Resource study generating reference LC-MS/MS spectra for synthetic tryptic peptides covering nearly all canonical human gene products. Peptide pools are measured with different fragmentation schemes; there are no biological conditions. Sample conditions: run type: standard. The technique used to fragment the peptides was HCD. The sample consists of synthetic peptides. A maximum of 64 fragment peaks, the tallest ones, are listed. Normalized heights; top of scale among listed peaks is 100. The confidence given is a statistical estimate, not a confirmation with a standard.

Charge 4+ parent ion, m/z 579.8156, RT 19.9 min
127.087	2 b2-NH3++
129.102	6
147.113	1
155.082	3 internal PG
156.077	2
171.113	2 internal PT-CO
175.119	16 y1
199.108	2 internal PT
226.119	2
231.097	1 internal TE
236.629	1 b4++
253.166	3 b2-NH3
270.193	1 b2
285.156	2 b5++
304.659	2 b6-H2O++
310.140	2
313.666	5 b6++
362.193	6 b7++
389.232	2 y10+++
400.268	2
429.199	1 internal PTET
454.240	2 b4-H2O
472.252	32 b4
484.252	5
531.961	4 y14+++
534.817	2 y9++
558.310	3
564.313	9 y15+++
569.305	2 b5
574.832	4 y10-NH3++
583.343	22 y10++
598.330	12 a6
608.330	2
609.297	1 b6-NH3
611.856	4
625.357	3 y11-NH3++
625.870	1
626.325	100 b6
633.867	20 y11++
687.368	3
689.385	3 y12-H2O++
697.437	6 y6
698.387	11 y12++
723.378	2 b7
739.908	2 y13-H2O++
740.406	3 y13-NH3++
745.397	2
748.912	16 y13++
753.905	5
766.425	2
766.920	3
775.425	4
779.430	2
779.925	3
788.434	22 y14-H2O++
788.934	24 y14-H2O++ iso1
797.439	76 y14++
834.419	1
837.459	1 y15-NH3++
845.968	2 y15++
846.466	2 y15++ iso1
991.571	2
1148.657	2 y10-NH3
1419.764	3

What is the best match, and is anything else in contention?
1) LRSDPGPPTETPSQRPSPLKR: confident, 99%

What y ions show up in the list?
y1, y6, y9, y10, y11, y12, y13, y14 and y15.

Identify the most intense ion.
m/z 626.325 is due to b6, that is, the first 6 residues (LRSDPG), charge 1+.

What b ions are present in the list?
b2, b4, b5, b6 and b7.

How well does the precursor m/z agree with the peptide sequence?
The deviation from the calculated m/z of 579.8159 is -0.6 ppm.